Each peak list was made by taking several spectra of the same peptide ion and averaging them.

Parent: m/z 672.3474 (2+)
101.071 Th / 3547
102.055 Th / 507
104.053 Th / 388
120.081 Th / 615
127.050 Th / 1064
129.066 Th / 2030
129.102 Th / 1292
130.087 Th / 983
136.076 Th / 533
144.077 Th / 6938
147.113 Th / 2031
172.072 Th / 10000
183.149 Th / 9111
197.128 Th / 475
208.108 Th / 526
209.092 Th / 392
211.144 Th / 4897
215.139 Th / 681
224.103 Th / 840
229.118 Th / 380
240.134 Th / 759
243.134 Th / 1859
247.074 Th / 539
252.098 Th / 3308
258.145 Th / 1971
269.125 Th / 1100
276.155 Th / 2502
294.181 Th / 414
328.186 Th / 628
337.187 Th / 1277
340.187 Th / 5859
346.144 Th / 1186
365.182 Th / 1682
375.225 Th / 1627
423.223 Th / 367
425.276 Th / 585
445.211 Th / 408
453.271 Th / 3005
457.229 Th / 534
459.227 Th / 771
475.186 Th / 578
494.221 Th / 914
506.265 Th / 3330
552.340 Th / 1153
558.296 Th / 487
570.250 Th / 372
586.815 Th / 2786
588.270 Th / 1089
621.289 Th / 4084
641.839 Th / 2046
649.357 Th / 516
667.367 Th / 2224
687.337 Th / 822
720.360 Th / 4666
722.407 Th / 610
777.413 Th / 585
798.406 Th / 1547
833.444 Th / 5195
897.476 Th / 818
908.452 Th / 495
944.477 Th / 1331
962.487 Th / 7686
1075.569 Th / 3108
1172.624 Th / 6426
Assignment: (carb)-QPLELVDMVEK (near certain, 99%)
Theoretical neutral mass: 1342.6803 Da | Matched intensity: 85% | Source protein: Small ribosomal subunit protein uS9 (rpsI, P0A7X3) | Stretches of unproven order: none
Assignments: 147.113 -> y1, 276.155 -> y2, 375.225 -> y3, 506.265 -> y4, 621.289 -> y5, 720.360 -> y6, 833.444 -> y7, 962.487 -> y8, 1075.569 -> y9, 1172.624 -> y10, 586.815 -> y10 2+, 172.072 -> b1, 269.125 -> b2, 129.102 -> y1-H2O, 130.087 -> y1-NH3, 258.145 -> y2-H2O, 944.477 -> y8-H2O, 252.098 -> b2-NH3, 365.182 -> b3-NH3, 494.221 -> b4-NH3, 144.077 -> a1, 183.149 -> internal PL-CO, 211.144 -> internal PL, 215.139 -> internal LE-CO, 229.118 -> internal VE, 243.134 -> internal LE, 247.074 -> internal DM, 328.186 -> internal LVD, 340.187 -> internal PLE, 346.144 -> internal VDM, 445.211 -> internal VDMV, 453.271 -> internal PLEL, 457.229 -> internal ELVD, 459.227 -> internal LVDM, 475.186 -> internal DMVE, 552.340 -> internal PLELV, 667.367 -> internal PLELVD, 101.071 -> immonium Q, 102.055 -> immonium E, 104.053 -> immonium M

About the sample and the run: The sample comes from Escherichia coli. Note that fragmentation was by HCD.